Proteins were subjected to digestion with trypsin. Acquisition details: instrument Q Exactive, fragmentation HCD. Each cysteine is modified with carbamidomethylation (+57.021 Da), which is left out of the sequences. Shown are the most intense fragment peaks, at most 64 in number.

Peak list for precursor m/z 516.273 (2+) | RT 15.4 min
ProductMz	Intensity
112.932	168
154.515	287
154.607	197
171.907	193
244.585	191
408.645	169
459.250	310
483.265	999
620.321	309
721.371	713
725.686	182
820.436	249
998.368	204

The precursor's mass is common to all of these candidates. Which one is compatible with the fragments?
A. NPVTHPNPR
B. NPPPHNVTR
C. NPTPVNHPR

Selected: A, NPVTHPNPR. The counts of b and y ions that match are 5 for A, 2 for B and 2 for C.

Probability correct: 0.99
Ions assigned:
459.250: y8^2
483.265: y4
620.321: y5
721.371: y6
820.436: y7